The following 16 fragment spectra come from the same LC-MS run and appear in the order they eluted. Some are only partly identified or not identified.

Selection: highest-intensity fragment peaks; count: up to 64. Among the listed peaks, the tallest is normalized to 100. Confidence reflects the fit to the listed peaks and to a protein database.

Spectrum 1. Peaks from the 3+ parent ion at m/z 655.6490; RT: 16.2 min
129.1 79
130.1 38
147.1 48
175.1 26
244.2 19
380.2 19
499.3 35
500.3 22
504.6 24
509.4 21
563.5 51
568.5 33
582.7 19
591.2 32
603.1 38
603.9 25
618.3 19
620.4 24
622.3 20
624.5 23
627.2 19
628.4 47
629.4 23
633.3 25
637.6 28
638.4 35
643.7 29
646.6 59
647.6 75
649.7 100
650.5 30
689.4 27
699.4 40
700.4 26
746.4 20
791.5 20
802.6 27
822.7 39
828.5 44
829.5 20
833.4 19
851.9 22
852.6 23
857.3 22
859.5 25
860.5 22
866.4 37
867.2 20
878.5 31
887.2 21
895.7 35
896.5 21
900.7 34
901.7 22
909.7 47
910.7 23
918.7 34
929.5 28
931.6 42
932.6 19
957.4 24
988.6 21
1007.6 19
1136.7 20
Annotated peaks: y1 147.1, y7 791.5, y8 878.5, y9 1007.6, y9^2+ 504.6, y10 1136.7, y11^2+ 633.3, b4 499.3, b5 628.4, b6 699.4, b7 828.5, b8 957.4, b14^2+ 822.7, b15^2+ 866.4, b16^2+ 909.7, y11-H2O^2+ 624.5, b16-H2O^2+ 900.7, a1 or y1-H2O 129.1, parent-H2O^3+ 649.7, b5 iso1 629.4, b7 iso1 829.5
Matches:
#1 RQVDEAEEESSRLNSSK at M+1 [99%]
Cleavages seen: 10 of 16 | Observed mass: 1963.925 Da (M+1 peak) | Order taken from the database: R1-D4, S11-N14

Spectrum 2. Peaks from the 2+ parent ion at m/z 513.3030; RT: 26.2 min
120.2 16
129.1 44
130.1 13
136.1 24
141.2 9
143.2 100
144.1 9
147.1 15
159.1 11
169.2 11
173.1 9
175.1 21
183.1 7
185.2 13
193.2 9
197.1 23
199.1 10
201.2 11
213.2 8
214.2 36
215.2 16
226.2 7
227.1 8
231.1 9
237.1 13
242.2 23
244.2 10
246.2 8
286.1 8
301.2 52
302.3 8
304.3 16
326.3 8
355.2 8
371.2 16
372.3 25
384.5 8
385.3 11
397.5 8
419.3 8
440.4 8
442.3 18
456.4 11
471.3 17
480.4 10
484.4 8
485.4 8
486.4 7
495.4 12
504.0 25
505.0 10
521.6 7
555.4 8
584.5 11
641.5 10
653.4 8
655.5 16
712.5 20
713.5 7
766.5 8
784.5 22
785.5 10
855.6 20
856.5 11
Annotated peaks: y1 147.1, y3 301.2, y4 372.3, y5 471.3, y6 584.5, y7 655.5, y8 784.5, y9 855.6, b2 242.2, b3 371.2, b4 442.3, b5 555.4, y1-H2O 129.1, y4-NH3 355.2, y8-H2O 766.5, y9-H2O^2+ 419.3, a1 143.2, a2 214.2, y8 iso1 785.5, y9 iso1 856.5
Matches:
#1 [Carbamidomethyl]-IAEAIVAPGK [70%]
#2 something else [30%]
Observed mass: 1024.591 Da

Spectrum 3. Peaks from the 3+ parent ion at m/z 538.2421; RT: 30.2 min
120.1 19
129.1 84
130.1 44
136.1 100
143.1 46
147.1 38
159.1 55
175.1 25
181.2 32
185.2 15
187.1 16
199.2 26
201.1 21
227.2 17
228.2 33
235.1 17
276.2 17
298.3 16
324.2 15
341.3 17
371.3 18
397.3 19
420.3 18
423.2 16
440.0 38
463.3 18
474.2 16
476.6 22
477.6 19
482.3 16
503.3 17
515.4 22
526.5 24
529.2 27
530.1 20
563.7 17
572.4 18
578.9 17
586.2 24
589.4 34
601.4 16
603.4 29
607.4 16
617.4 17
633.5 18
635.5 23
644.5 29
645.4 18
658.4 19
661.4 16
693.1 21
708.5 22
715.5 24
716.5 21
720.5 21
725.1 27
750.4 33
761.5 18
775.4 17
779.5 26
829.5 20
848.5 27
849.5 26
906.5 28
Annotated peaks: y1 175.1, y5 607.4, y6 708.5, y7 779.5, y9^2+ 515.4, y12^2+ 725.1, b2 324.2, b3 423.2, b8^2+ 503.3, b10^2+ 589.4, Y immonium 136.1
Matches:
#1 YC[Carbamidomethyl]VC[Carbamidomethyl]HLATGDM[Oxidation]LR at M+1 [99%]
Cleavages seen: 9 of 12 | Observed mass: 1611.704 Da (M+1 peak) | Order taken from the database: H5-L6, G9-D10, M11-L12

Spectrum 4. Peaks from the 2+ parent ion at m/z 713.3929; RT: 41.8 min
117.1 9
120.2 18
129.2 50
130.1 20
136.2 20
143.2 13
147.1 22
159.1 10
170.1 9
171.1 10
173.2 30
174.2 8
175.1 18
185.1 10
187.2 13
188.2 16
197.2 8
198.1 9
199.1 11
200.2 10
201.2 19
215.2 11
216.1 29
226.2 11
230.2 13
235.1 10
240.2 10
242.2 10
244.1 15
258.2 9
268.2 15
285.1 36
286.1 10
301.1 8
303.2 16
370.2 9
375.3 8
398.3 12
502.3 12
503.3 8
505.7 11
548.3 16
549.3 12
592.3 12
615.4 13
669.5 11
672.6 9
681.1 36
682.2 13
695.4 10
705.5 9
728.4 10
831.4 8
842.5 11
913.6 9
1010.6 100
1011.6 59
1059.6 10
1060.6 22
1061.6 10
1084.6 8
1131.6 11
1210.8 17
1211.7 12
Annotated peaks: y1 175.1, y4 502.3, y5 615.4, y6 728.4, y7 842.5, y8 913.6, y9 1010.6, y11 1210.8, b2 216.1, b2-H2O 198.1, b4-H2O 398.3, a1 117.1, a2 188.2, b3-H2O or y2-H2O 285.1, y2 or b3 303.2, y9 iso1 1011.6, y11 iso1 1211.7
Matches:
#1 [Carbamidomethyl]-SASLPANLIQAQR [60%]
#2 something else [40%]
Observed mass: 1424.771 Da

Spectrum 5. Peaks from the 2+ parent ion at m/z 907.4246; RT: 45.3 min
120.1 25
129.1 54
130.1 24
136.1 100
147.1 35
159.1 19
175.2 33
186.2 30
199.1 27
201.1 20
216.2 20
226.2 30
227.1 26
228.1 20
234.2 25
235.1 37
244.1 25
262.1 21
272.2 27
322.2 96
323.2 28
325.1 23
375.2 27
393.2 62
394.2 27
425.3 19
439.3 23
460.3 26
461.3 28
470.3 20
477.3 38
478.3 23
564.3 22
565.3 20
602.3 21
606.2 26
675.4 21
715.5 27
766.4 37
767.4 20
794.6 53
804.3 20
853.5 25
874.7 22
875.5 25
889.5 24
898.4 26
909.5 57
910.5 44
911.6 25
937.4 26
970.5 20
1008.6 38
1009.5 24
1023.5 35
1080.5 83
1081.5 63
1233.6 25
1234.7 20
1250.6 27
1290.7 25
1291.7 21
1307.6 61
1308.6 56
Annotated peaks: y1 147.1, y2 234.2, y4 477.3, y5 606.2, y6 766.4, y9 1023.5, y10 1080.5, y12 1250.6, y13 1307.6, b2 159.1, b3 322.2, b4 393.2, y1-H2O 129.1, y2-H2O 216.2, y4-NH3 460.3, y12-NH3 1233.6, b4-H2O 375.2, b7-H2O 602.3, Y immonium 136.1, y6 iso1 767.4, y10 iso1 1081.5, y12-NH3 iso1 1234.7, y13 iso1 1308.6
Matches:
#1 SAYALGGLGSGIC[Carbamidomethyl]ENESK at M+1 [99%]
Cleavages seen: 12 of 17 | Observed mass: 1812.835 Da (M+1 peak) | Order taken from the database: S1-A2, G7-L8, S10-I12, N15-E16

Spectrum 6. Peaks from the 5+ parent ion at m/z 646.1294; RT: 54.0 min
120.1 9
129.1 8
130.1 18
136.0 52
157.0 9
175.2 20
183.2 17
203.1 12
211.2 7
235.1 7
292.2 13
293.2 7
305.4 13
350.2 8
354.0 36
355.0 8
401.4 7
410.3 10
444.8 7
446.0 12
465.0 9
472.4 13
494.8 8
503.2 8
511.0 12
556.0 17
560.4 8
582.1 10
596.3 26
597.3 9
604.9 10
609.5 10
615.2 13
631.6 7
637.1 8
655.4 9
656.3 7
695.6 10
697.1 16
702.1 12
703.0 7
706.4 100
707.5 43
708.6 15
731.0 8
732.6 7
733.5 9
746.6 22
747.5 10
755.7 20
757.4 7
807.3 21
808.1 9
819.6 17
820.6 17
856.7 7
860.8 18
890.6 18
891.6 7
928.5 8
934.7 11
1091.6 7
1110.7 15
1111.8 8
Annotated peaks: y1 175.2, y3 401.4, y4 472.4, y5 609.5, y5^2+ 305.4, y6 706.4, y6^2+ 354.0, y7 819.6, y7^2+ 410.3, y8 890.6, y8^2+ 446.0, y10 1110.7, y10^2+ 556.0, y12^2+ 702.1, b2 203.1, b16^2+ 808.1, Y immonium 136.0, y6 iso1 707.5, y8 iso1 891.6, y10 iso1 1111.8
Matches:
#1 TTGIVMDSGDGVSH[Carbamidomethyl]TVPIYEGYALPHAILR [20%]
#2 TTGIVMD[Carbamidomethyl]SGDGVSHTVPIYEGYALPHAILR [5%]
#3 TTGIVM[Carbamidomethyl]DSGDGVSHTVPIYEGYALPHAILR [5%]
#4 something else [70%]
Observed mass: 3225.611 Da

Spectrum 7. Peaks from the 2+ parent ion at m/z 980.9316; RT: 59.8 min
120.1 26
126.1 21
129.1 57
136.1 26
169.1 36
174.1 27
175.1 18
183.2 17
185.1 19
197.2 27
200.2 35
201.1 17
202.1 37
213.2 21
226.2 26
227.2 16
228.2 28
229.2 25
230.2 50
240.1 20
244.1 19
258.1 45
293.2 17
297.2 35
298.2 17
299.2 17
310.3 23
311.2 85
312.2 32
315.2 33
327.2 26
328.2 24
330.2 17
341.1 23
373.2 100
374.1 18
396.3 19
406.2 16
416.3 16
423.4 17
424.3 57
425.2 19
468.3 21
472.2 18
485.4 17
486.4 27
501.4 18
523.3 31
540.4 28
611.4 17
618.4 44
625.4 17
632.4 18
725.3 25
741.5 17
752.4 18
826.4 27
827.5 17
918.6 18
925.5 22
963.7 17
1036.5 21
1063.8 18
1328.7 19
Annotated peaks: y2 310.3, y4 540.4, y5 611.4, y6 725.3, y7 826.4, y8 925.5, y11 1328.7, b2 258.1, b3 373.2, b4 486.4, b8 1036.5, y1-H2O 129.1, y2-NH3 293.2, b2-H2O 240.1, b4-H2O 468.3, a2 230.2, F immonium 120.1, Y immonium 136.1, b3 iso1 374.1, y7 iso1 827.5
Matches:
#1 [Carbamidomethyl]-SLDLFNC[Carbamidomethyl]EVTNADDYK [65%]
#2 SLD[Carbamidomethyl]LFNC[Carbamidomethyl]EVTNADDYK [10%]
#3 something else [25%]
Observed mass: 1959.849 Da

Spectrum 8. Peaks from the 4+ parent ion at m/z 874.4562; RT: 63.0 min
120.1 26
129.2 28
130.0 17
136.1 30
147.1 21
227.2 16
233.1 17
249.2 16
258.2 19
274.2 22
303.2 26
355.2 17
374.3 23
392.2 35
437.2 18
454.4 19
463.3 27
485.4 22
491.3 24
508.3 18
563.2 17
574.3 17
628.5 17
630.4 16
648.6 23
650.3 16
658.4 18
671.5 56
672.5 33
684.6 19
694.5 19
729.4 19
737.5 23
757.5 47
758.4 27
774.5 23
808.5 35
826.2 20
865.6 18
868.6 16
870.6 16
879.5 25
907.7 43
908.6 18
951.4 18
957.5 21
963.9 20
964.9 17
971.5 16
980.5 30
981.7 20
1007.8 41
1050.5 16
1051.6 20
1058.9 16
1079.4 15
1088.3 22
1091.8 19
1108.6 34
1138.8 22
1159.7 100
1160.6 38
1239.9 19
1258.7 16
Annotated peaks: y1 147.1, y4 374.3, y6 574.3, y7 671.5, y10 957.5, y16^2+ 826.2, y17^2+ 907.7, y19^2+ 1007.8, y28^3+ 1051.6, b5 658.4, b6 757.5, y1-H2O 129.2, b4-H2O 454.4, a5 630.4, Y immonium 136.1, b6 iso1 758.4
Matches:
#1 VDKEWVPYSDTC[Carbamidomethyl]SLYIRPTLIGTQPSLGVAK at M+1 [99%]
Cleavages seen: 11 of 30 | Observed mass: 3493.796 Da (M+1 peak) | Order taken from the database: V1-K3, E4-W5, P7-C12, S13-L14, I16-I21, G22-Q24, S26-L27, G28-A30

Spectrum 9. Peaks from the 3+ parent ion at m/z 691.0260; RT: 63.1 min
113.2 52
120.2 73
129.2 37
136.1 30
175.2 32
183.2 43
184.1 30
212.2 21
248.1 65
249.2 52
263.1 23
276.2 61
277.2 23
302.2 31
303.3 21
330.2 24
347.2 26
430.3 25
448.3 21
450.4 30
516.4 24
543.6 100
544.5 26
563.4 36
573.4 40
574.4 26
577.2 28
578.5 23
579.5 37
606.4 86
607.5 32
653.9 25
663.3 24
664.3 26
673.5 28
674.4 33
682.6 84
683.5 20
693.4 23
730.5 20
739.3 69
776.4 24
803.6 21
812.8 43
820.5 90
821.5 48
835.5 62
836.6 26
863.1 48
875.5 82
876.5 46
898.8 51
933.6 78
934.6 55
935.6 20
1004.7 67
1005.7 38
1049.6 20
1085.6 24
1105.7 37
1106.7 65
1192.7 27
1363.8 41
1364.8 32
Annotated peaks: y1 175.2, y2 303.3, y3 450.4, y4 563.4, y6 820.5, y7 933.6, y8 1004.7, y9 1105.7, y10 1192.7, y11^2+ 653.9, y12 1363.8, y12^2+ 682.6, y13^2+ 739.3, y14^2+ 812.8, y15^2+ 863.1, y16^2+ 898.8, b2 276.2, b3 347.2, b4 448.3, y12-H2O^2+ 673.5, b5-H2O 577.2, b10-H2O 1049.6, a2 248.1, b4-H2O or y11-H2O^3+ 430.3, y14-H2O^2+ or y6-NH3 803.6, F immonium 120.2, y6 iso1 821.5, y7 iso1 934.6, y8 iso1 1005.7, y12 iso1 1364.8
Matches:
#1 [Carbamidomethyl]-M[Oxidation]AATFIGNSTAIQELFKR [65%]
#2 something else [35%]
Observed mass: 2070.056 Da

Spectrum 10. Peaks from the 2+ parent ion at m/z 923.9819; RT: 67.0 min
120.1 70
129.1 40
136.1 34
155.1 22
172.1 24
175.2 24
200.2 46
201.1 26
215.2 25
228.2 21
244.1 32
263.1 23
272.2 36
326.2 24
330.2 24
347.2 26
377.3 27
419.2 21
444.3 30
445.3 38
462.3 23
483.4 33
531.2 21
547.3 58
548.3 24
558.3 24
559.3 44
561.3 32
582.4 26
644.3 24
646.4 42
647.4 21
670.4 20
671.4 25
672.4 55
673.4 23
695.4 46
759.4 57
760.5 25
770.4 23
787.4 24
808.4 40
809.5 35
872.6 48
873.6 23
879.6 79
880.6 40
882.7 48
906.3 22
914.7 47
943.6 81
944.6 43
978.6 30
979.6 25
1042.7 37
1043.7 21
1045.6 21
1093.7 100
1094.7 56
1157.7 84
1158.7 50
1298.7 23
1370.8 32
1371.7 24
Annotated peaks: y1 175.2, y2 272.2, y3 419.2, y5 547.3, y6 646.4, y7 759.4, y8 872.6, y9 943.6, y10 1042.7, y11 1157.7, b2 200.2, b3 347.2, b4 462.3, b3-NH3 330.2, b4-H2O 444.3, b5-H2O 558.3, b5-NH3 559.3, b6-H2O 671.4, b6-NH3 672.4, b7-NH3 787.4, a2 172.1, parent-H2O^2+ 914.7, F immonium 120.1, y6 iso1 647.4, b6-NH3 iso1 673.4, y7 iso1 760.5, y8 iso1 873.6, y9 iso1 944.6, y10 iso1 1043.7, y11 iso1 1158.7
Matches:
#1 QAFDNIDVAILVGAM[Oxidation]PR at M+1 [99%]
Cleavages seen: 13 of 16 | Observed mass: 1845.949 Da (M+1 peak) | Order taken from the database: Q1-A2, N5-I6, G13-A14

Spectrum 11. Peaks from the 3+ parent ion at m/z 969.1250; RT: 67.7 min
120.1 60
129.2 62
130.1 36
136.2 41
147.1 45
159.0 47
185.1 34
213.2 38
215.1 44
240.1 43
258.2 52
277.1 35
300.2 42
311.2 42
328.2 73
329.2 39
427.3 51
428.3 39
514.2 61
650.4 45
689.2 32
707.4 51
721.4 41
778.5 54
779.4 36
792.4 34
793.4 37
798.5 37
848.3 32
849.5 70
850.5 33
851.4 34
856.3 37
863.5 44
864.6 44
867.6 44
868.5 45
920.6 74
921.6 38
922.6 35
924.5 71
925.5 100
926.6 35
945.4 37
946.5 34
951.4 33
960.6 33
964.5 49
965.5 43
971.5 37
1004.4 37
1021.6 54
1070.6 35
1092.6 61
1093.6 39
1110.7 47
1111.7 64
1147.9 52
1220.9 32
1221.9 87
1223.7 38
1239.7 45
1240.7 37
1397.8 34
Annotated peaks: nothing assigned
Matches: unknown
Observed mass: 2904.353 Da

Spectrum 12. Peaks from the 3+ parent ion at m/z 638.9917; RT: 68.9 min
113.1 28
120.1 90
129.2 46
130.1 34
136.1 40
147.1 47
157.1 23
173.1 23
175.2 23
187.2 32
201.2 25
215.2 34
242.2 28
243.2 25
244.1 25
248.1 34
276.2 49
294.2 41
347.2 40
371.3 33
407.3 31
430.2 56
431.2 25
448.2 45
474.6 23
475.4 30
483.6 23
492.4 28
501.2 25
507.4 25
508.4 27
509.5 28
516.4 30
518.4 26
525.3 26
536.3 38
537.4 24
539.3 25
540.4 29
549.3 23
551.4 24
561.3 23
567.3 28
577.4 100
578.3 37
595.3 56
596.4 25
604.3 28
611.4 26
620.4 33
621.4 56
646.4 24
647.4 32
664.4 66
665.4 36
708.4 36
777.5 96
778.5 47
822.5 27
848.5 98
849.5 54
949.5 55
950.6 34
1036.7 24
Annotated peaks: y1 147.1, y2 294.2, y3 407.3, y4 536.3, y5 664.4, y6 777.5, y7 848.5, y8 949.5, y8^2+ 475.4, y9 1036.7, y11^2+ 604.3, b2 276.2, b3 347.2, b4 448.2, b5 595.3, b6 708.4, y4-H2O 518.4, y5-H2O 646.4, b4-H2O 430.2, b10-H2O^2+ 525.3, a2 248.1, F immonium 120.1, b5 iso1 596.4, y5 iso1 665.4, y6 iso1 778.5, y7 iso1 849.5, y8 iso1 950.6
Matches:
#1 [Carbamidomethyl]-M[Oxidation]AATFIGNSTAIQELFK [75%]
#2 something else [25%]
Observed mass: 1913.953 Da

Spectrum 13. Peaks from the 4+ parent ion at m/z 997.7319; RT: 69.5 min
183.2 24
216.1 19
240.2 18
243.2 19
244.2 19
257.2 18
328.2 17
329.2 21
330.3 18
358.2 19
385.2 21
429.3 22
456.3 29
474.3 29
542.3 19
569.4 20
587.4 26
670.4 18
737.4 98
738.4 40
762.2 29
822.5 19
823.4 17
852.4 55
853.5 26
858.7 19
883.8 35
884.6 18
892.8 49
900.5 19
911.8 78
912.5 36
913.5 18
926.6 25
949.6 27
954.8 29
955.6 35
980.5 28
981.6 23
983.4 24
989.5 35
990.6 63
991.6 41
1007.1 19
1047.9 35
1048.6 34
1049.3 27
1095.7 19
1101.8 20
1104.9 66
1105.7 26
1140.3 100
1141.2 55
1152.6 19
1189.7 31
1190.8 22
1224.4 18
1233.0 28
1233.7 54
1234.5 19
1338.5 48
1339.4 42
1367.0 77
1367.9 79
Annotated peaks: y6 737.4, y7 852.4, y8 989.5, y9 1152.6, y15^2+ 926.6, y17^2+ 990.6, y19^2+ 1104.9, y20^2+ 1140.3, y21^2+ 1189.7, y22^3+ 822.5, y24^2+ 1338.5, y24^3+ 892.8, y25^2+ 1367.0, y25^3+ 911.8, b5 474.3, b6 587.4, b9 900.5, y19-H2O^2+ 1095.7, b4-H2O 385.2, b5-H2O 456.3, b6-H2O 569.4, y22^2+ or y35-H2O^3+ 1233.0, y6 iso1 738.4, y7 iso1 853.5
Matches:
#1 GSEEALQNAAATIGPISVAIDAGHSSFQLYHN[Deamidated]GVYNER [85%]
#2 GSEEALQNAAATIGPISVAIDAGHSSFQLYHNGVYN[Deamidated]ER [5%]
Cleavages seen: 15 of 37 | Observed mass: 3986.898 Da | Order taken from the database: G1-A5, Q7-A9, A10-I13, P15-I16, I20-D21, A22-G23, H24-L29, G33-R38

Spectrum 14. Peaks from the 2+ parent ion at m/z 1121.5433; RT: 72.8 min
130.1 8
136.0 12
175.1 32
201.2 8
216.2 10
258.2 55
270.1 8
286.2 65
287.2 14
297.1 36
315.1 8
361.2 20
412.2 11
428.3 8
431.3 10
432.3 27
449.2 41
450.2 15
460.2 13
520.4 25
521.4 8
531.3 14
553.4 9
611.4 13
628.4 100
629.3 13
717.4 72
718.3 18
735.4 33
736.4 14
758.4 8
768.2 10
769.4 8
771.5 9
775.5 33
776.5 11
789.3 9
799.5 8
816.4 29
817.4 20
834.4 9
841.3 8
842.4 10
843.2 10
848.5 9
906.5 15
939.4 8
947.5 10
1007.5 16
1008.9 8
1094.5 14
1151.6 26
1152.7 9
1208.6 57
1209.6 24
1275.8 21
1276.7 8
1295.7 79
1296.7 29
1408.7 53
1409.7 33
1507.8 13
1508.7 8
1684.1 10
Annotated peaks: y1 175.1, y3 361.2, y5 531.3, y6 628.4, y7 775.5, y8 906.5, y9 1007.5, y10 1094.5, y11 1151.6, y12 1208.6, y13 1295.7, y14 1408.7, y15 1507.8, b2 286.2, b3 449.2, b4 520.4, b6 735.4, b7 834.4, b8 947.5, y6-NH3 611.4, y7-NH3 758.4, b3-H2O 431.3, b3-NH3 432.3, b6-H2O 717.4, b7-H2O 816.4, a2 258.2, Y immonium 136.0, b3 iso1 450.2, b4 iso1 521.4, y6 iso1 629.3, b6 iso1 736.4, y7 iso1 776.5, y11 iso1 1152.7, y12 iso1 1209.6, y13 iso1 1296.7, y14 iso1 1409.7, y15 iso1 1508.7
Matches:
#1 [Carbamidomethyl]-DLYANTVLSGGSTMFPGIADR [45%]
#2 D[Carbamidomethyl]LYANTVLSGGSTMFPGIADR [20%]
#3 something else [35%]
Observed mass: 2241.072 Da

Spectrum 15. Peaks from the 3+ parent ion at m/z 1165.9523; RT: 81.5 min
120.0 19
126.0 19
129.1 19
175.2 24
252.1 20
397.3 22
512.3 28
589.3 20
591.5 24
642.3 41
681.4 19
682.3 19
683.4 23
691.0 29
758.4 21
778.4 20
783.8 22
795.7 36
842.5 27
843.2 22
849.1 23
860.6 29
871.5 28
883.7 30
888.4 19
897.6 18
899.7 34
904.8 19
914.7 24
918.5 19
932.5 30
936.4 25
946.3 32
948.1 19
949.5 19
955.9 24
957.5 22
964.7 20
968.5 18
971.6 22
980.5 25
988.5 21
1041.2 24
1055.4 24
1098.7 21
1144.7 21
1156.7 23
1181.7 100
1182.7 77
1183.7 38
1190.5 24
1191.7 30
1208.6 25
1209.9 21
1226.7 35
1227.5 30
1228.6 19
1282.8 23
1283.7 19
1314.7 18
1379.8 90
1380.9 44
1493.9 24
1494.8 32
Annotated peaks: y1 175.2, y6 642.3, y8 842.5, y9 971.6, y11 1181.7, y11^2+ 591.5, y12 1282.8, y13 1379.8, y14 1493.9, y18^2+ 946.3, y22^2+ 1144.7, b8 949.5, b13^2+ 681.4, b5-H2O 589.3, b8-NH3 932.5, b11-NH3 1190.5, y11 iso1 1182.7, y12 iso1 1283.7
Matches:
#1 QYLSDKLTSGNPGLEDLGINPTPLEAEAIAVLR at M+1 [85%]
#2 something else [15%]
Cleavages seen: 12 of 32 | Observed mass: 3494.835 Da (M+1 peak) | Order taken from the database: Q1-T8, S9-N11, P12-G13, L14-E15, D16-I19, P23-L24, A26-E27, A28-L32

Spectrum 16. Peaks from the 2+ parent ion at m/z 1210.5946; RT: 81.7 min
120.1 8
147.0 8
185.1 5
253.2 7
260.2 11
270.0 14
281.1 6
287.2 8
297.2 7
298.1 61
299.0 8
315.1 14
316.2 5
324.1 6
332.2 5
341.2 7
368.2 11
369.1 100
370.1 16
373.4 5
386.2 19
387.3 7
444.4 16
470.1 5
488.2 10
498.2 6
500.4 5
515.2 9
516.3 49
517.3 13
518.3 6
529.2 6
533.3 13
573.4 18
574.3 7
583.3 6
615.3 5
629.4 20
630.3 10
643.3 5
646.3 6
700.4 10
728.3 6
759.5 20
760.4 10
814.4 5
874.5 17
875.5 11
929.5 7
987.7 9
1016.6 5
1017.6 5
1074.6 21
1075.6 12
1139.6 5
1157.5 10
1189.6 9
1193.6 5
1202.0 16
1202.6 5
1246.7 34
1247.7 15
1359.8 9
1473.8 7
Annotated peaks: y1 147.0, y2 260.2, y3 373.4, y4 444.4, y5 573.4, y7 759.5, y8 874.5, y9 987.7, y10 1074.6, y11 1189.6, y12 1246.7, y13 1359.8, y14 1473.8, b2 315.1, b3 386.2, b4 533.3, b5 646.3, b2-H2O 297.2, b2-NH3 298.1, b3-H2O 368.2, b3-NH3 369.1, b4-H2O 515.2, b4-NH3 516.3, b5-NH3 629.4, b6-NH3 700.4, b7-H2O 814.4, b8-H2O 929.5, b10-NH3 1157.5, a2 287.2, F immonium 120.1, b3-NH3 iso1 370.1, b3 iso1 387.3, b4-NH3 iso1 517.3, y5 iso1 574.3, b5-NH3 iso1 630.3, y7 iso1 760.4, y8 iso1 875.5, y10 iso1 1075.6, y12 iso1 1247.7
Matches:
#1 QE[Carbamidomethyl]AFLADDNLGDSLDSVEALIK [55%]
#2 [Carbamidomethyl]-QEAFLADDNLGDSLDSVEALIK [15%]
#3 something else [30%]
Observed mass: 2419.175 Da

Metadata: Derived from Exaiptasia diaphana. Experimental condition: material: host tissue fraction (symbionts removed). The peptides come from proteins digested with trypsin. Fragment spectra were generated by HCD and measured on Orbitrap Fusion Lumos. MS2 resolution: low (0.5 m/z tolerance).